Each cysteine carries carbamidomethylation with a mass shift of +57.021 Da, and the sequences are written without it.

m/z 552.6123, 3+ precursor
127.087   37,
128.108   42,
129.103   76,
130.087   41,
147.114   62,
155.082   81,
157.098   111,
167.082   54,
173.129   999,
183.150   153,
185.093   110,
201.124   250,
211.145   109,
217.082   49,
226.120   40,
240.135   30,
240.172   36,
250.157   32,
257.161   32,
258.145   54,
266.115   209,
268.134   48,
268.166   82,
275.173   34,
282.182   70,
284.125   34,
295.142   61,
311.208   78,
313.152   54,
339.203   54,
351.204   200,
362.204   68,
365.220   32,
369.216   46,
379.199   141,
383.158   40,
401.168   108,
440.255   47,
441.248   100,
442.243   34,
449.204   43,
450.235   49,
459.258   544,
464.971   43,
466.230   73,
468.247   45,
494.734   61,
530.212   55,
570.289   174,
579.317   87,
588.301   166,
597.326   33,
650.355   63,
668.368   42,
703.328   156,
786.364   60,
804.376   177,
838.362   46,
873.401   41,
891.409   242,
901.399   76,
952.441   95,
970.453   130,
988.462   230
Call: SLEGPLAPSTDEPSQK
Confidence in the match: 0.99
Modified residues: none
Chemical formula: C70H114N18O28
Theoretical neutral mass: 1654.8050 Da
Share of listed intensity explained: 82%
Bond coverage: 11 of 15
Source protein: Kelch-like protein 6 (KLHL6, Q8WZ60)
Taxon: Homo sapiens
Order taken from the database: S1-L2, E3-L6
Peak identities: 147.114 = y1, 275.173 = y2, 362.204 = y3, 459.258 = y4, 588.301 = y5, 703.328 = y6, 804.376 = y7, 891.409 = y8, 988.462 = y9, 494.734 = y9++, 201.124 = b2, 597.326 = b6, 668.368 = b7, 129.103 = y1-H2O, 130.087 = y1-NH3, 257.161 = y2-H2O, 258.145 = y2-NH3, 441.248 = y4-H2O, 570.289 = y5-H2O, 786.364 = y7-H2O, 873.401 = y8-H2O, 970.453 = y9-H2O, 466.230 = b5-H2O, 579.317 = b6-H2O, 650.355 = b7-H2O, 173.129 = a2, 127.087 = int. GP-CO, 155.082 = int. GP, 157.098 = int. PS-CO, 167.082 = int. PS-H2O, 183.150 = int. PL-CO, 185.093 = int. PS, 211.145 = int. PL, 217.082 = int. TD, 266.115 = int. EGP-H2O, 268.166 = int. GPL, 282.182 = int. PLA, 284.125 = int. EGP, 295.142 = int. PSQ-H2O, 313.152 = int. PSQ, 339.203 = int. GPLA, 369.216 = int. LAPS, 401.168 = int. PSTD, 530.212 = int. PSTDE

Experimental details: Sample from Homo sapiens. Proteolysis: trypsin. Fragmentation was carried out by HCD.